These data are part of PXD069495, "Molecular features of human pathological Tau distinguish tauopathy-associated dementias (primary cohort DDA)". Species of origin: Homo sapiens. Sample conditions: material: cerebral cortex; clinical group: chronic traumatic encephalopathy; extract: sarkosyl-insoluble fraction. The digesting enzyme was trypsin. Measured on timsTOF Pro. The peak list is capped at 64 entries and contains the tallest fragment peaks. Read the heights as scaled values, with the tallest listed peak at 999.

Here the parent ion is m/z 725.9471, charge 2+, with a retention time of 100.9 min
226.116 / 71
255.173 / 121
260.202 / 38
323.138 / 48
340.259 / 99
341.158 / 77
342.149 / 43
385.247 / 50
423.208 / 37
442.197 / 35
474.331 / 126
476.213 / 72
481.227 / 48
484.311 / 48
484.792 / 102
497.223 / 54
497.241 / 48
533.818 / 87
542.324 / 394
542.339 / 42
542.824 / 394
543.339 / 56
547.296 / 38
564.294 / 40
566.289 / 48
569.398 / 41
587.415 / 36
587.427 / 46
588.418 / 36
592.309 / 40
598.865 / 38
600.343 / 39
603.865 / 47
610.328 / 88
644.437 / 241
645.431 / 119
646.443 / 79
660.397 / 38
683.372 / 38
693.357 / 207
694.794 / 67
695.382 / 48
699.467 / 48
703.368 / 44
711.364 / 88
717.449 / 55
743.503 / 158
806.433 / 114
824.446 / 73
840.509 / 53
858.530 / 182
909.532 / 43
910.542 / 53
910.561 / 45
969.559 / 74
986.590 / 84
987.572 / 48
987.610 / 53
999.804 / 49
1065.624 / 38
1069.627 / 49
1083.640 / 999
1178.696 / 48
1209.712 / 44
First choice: [Formyl]-IIIPQDVGLTILK
Confidence in the match: 0.85
Could also be: something else (confidence 0.15)
Modified residues: formylation on the N-terminus
Formula: C68H119N15O19
Precursor mass error: -0.7 ppm
Intensity explained: 56%
Bonds covered: 8 of 12
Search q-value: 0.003
Protein match: Heat shock 70 kDa protein 12A (HSPA12A, O43301)
Neutral mass: 1449.880 Da
Peak identities: 1083.640 -> y10 | 542.324 -> y10(2+) | 542.824 -> y10(2+) M+1 | 644.437 -> y6 | 858.530 -> y8 | 743.503 -> y7 | 474.331 -> y4 | 255.173 -> b2 | 484.792 -> y9-H2O(2+) | 340.259 -> a3 | 533.818 -> y10-NH3(2+) | 986.590 -> y9 | 969.559 -> y9-NH3 | 840.509 -> y8-H2O | 385.247 -> internal GLTI | 569.398 -> y5-H2O | 598.865 -> y11(2+) | 1065.624 -> y10-H2O | 587.415 -> y5